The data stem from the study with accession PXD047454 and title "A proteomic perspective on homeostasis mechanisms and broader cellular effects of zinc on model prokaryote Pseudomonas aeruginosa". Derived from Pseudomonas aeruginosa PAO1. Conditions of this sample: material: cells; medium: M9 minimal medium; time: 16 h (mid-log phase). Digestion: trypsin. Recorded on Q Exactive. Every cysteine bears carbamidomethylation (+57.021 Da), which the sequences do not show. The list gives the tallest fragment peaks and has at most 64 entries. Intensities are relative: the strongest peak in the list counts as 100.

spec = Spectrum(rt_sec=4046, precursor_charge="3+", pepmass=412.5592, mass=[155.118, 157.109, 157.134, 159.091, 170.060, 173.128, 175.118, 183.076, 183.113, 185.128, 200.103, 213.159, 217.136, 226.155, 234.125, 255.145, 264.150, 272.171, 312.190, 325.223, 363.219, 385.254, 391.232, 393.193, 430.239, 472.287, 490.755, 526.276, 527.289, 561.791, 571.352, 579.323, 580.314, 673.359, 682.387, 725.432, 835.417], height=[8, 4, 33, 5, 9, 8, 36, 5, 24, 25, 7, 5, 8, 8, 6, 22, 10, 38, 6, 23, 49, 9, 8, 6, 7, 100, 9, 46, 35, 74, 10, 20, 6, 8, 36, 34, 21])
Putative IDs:
#1 LAAQNFYRPR | 0.65
#2 IAAQNFYRPR | 0.35
The sequence fits with Ile and with Leu.
Neutral mass: 1234.656 Da
Matched peaks for the leading candidate:
175.118,y1
272.171,y2
490.755,y7^2+
526.276,y8^2+
561.791,y9^2+
185.128,b2
157.109,y1-18
255.145,y2-17
835.417,y6-17
157.134,a2